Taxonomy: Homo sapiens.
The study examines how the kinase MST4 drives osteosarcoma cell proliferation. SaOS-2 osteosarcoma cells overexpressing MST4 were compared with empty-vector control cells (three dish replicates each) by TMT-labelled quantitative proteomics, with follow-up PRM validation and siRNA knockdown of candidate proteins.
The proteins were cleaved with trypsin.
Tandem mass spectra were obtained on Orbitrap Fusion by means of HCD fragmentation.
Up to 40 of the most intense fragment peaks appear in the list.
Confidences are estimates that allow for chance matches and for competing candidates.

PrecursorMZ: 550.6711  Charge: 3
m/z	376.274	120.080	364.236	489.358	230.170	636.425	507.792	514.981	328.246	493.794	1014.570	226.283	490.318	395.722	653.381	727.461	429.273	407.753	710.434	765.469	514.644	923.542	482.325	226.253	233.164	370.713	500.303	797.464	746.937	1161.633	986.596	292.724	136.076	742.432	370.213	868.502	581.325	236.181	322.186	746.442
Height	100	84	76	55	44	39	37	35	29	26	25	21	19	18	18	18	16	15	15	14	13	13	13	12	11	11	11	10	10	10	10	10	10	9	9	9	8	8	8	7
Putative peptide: (tmt)-RILDSAEFIK(tmt), 99%
Mods: a TMT 6/10/11-plex tag on the N-terminus and a TMT 6/10/11-plex tag on K10; Bonds covered: 6 of 9; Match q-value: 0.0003; Organism: Homo sapiens; Measured neutral mass: 1648.991 Da
Fragment assignments: y1 = 376.274 | y2 = 489.358 | y3 = 636.425 | y4 = 765.469 | y6 = 923.542 | b4 = 727.461 | b4^2 = 364.236 | b5^2 = 407.753 | b7 = 1014.570 | b7^2 = 507.792 | b8 = 1161.633 | b8^2 = 581.325 | b2-17 = 482.325 | b4-17 = 710.434 | b5-17 = 797.464 | b6-17 = 868.502 | imm. F = 120.080 | cleaved tag = 230.170